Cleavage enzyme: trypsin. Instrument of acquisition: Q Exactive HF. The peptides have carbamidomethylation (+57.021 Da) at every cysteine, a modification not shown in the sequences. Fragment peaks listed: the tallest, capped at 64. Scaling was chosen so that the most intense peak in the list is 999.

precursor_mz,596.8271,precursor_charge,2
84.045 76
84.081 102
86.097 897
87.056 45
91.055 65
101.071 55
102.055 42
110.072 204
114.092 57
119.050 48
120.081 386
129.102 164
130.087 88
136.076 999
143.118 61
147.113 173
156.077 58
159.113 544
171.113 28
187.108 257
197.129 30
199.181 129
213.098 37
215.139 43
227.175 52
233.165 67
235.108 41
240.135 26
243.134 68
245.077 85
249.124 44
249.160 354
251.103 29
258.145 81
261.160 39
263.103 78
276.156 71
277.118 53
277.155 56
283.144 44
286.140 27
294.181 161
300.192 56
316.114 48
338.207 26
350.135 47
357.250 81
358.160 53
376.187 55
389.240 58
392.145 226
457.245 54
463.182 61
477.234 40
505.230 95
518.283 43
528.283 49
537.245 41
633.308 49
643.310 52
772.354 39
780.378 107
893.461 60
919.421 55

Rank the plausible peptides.
SVILFDEIEK (confident, 99%)

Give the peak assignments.
86.097  imm. L/I
159.113  a2
120.081  imm. F
187.108  b2
392.145  internal-FDE
147.113  y1
129.102  y1-H2O
780.378  y6
84.081  imm. K-NH3
505.230  internal-LFDE
130.087  y1-NH3
258.145  y2-H2O
84.045  imm. E-H2O
276.156  y2
893.461  y7
389.240  y3
300.192  b3
376.187  internal-LFD
358.160  internal-DEI
633.308  y5
518.283  y4
102.055  imm. E

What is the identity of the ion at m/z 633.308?
m/z 633.308 corresponds to y5, i.e. the last 5 residues (DEIEK), charge 1+.

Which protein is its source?
ATP-dependent Clp protease ATP-binding subunit ClpL (clpL, Q99R88), residues 525 to 534 (not unique: other genes encoding it, 1).

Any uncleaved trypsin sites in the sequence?
None.

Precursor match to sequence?
Calc. m/z 596.8266, error +0.8 ppm.